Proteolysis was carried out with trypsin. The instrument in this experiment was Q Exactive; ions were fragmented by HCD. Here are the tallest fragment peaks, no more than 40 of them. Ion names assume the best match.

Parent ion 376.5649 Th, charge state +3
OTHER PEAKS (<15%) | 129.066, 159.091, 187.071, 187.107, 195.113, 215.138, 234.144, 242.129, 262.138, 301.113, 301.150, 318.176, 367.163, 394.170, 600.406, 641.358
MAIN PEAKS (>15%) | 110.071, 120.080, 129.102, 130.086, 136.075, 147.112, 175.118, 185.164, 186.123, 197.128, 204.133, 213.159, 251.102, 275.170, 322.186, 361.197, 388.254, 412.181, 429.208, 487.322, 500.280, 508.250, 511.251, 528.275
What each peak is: [(147.112, "y1"), (204.133, "y2"), (275.170, "y3"), (388.254, "y4"), (487.322, "y5"), (600.406, "y6"), (186.123, "b2"), (301.150, "b3"), (429.208, "b4"), (528.275, "b5"), (641.358, "b6"), (129.102, "y1-H2O"), (130.086, "y1-NH3"), (187.107, "y2-NH3"), (412.181, "b4-NH3"), (511.251, "b5-NH3"), (500.280, "a5"), (129.066, "AG internal"), (185.164, "VI-CO internal"), (213.159, "VI internal"), (301.113, "GDQ internal")]
Plausible peptides:
1. KGDQVIVIAGK [0.99]
Modified residues: none
Calculated monoisotopic mass: 1126.6710 Da
Bond coverage: 9 of 10
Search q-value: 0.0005
Residues the ladder does not order: K1-G2